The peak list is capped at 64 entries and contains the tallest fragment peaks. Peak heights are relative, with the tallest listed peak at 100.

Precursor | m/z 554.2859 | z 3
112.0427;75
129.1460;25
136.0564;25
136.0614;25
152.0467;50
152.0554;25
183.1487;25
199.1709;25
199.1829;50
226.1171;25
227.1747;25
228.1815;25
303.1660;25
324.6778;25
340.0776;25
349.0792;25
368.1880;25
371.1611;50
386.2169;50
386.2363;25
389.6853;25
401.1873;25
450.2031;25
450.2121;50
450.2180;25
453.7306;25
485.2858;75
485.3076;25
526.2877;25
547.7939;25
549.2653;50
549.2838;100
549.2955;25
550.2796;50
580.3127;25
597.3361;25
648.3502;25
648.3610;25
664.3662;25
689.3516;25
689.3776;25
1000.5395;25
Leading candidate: LIANNAGTNGSVVM(+15.99)QR
Conf.: 90%
Modified residues: oxidation on M14; Chemical formula: C67H117N23O24S; Monoisotopic mass: 1659.8363 Da; Precursor error: -0.2 ppm; Share of listed intensity explained: 34%; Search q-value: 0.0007; Neutral mass: 1659.836 Da
Peak annotations: 199.1829 is a_2, 227.1747 is b_2, 324.6778 is y_5++, 386.2169 is y_3-CH4SO, 450.2121 is y_3, 453.7306 is y_8++, 485.2858 is y_4-CH4SO, 549.2838 is y_4, 580.3127 is b_6-NH3, 597.3361 is b_6, 648.3502 is y_5

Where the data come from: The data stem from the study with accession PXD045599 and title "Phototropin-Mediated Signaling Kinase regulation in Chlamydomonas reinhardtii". The sample originates from Chlamydomonas reinhardtii. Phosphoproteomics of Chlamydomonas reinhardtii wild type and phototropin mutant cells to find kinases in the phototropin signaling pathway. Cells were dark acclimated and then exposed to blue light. Digested with trypsin. The spectra were recorded on TripleTOF 5600.